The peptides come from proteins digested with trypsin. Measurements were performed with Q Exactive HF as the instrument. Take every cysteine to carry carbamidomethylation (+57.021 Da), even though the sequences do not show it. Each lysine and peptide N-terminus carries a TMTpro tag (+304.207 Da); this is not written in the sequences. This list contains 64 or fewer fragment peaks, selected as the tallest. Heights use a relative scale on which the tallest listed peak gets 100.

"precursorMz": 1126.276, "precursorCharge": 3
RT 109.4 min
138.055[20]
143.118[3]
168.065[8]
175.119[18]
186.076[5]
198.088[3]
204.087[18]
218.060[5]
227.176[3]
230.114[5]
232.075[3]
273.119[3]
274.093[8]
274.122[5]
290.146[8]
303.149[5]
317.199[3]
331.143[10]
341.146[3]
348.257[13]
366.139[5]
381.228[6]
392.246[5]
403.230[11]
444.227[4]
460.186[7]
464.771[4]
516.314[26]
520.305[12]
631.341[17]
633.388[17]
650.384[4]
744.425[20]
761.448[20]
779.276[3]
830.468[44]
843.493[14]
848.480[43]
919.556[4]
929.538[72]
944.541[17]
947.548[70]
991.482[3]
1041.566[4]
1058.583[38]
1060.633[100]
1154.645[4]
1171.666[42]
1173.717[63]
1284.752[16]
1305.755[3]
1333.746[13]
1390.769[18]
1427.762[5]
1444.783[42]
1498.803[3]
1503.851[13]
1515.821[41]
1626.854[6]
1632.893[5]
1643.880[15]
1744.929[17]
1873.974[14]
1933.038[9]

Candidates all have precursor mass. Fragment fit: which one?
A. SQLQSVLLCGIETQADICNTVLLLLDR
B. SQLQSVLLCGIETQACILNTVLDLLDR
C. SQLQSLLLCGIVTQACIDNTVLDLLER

(B)
Matches (b and y ions) = 22 for A, 29 for B and 6 for C.

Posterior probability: 99%
Peak labels:
ion	m/z
y1	175.119
CG internal	218.060
LL internal	227.176
TQ internal	230.114
AC internal	232.075
y2-NH3	273.119
LC internal	274.122
y2	290.146
LCG internal	331.143
b1	392.246
y3	403.230
LLCG internal	444.227
CGIE internal	460.186
y4	516.314
b2	520.305
y5	631.341
b3	633.388
y6	744.425
b4	761.448
b5-H2O	830.468
y7	843.493
b5	848.480
a6	919.556
b6-H2O	929.538
y8	944.541
b6	947.548
y9-NH3	1041.566
y9	1058.583
b7	1060.633
y10-NH3	1154.645
y10	1171.666
b8	1173.717
y11	1284.752
a9	1305.755
b9	1333.746
b10	1390.769
y12-NH3	1427.762
y12	1444.783
y13-NH3	1498.803
b11	1503.851
y13	1515.821
y14-NH3	1626.854
b12	1632.893
y14	1643.880
y15	1744.929
y16	1873.974
b15	1933.038